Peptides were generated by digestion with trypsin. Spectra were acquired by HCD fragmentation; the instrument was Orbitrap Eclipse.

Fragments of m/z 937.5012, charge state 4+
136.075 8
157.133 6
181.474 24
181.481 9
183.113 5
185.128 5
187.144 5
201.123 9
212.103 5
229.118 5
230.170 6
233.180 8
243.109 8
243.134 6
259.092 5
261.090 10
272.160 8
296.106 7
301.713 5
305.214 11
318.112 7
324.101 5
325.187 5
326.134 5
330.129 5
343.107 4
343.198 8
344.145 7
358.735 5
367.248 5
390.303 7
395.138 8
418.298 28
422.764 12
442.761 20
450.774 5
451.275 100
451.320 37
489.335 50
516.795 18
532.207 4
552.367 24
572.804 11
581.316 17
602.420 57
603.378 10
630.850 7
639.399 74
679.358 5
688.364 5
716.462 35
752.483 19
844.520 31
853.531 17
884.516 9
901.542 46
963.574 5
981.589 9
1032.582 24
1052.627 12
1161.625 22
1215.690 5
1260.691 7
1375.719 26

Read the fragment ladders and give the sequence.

The precursor appears at m/z 937.5012 with charge 4+; its neutral mass is 3745.976 Da.

y ions in order from the C-terminus, measured from water plus a proton (19.018):
y1 451.320: +432.302 = K(+304.21)
y2 552.367: +101.047 = T
y3 639.399: +87.032 = S
y4 752.483: +113.084 = L/I
y5 853.531: +101.048 = T
y6 981.589: +128.058 = Q
y7 1052.627: +71.038 = A
y8 1215.690: +163.063 = Y
What is left from the last y ion to MH+: 2531.29 = a gap (residues unknown)

From the N-terminus, the b series, with one proton (1.007) as its origin:
b1 418.298: +417.291 = L/I with the terminal +304.21
b2 489.335: +71.037 = A
b3 602.420: +113.085 = L/I
b4 716.462: +114.042 = N
b5 844.520: +128.058 = Q
b6 901.542: +57.022 = G
b7 1032.582: +131.040 = M
b8 1161.625: +129.043 = E
b9 1260.691: +99.066 = V
b10 1375.719: +115.028 = D

From b 1375.719, y 1215.690 and the neutral mass: 1156.58 = a gap (residues unknown)

Result: (tmtpro)-LALNQGMEVD[gap 1156.58]YAQTLSTK(tmtpro), incomplete where a mass is shown. Read L as L or I.

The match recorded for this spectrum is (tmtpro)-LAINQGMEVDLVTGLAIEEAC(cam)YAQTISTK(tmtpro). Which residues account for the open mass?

1156.58 = LVTGLAIEEAC(cam) (calculated 1156.580)
The peptide's calculated mass is 3745.977 Da.

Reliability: almost certain, 99%
Peak annotations: 451.320 [y1] | 552.367 [y2] | 639.399 [y3] | 752.483 [y4] | 853.531 [y5] | 981.589 [y6] | 1052.627 [y7] | 1215.690 [y8] | 688.364 [y9(2+)] | 418.298 [b1] | 489.335 [b2] | 602.420 [b3] | 716.462 [b4] | 844.520 [b5] | 901.542 [b6] | 1032.582 [b7] | 1161.625 [b8] | 1260.691 [b9] | 1375.719 [b10] | 963.574 [y6-H2O] | 679.358 [y9-H2O(2+)] | 884.516 [b6-NH3] | 390.303 [a1] | 157.133 [internal-AI-CO] | 183.113 [internal-VT-H2O] | 185.128 [internal-AI] | 201.123 [internal-VT] | 229.118 [internal-EV] | 243.109 [internal-NQ] | 243.134 [internal-IE] | 259.092 [internal-EE] | 261.090 [internal-ME] | 272.160 [internal-TGL] | 296.106 [internal-C(cam)Y-CO] | 318.112 [internal-GME] | 324.101 [internal-C(cam)Y] | 325.187 [internal-QTI-H2O] | 326.134 [internal-EVD-H2O] | 330.129 [internal-EEA] | 343.198 [internal-QTI] | 344.145 [internal-EVD] | 395.138 [internal-AC(cam)Y] | 136.075 [imm(Y)] | 305.214 [whole tag]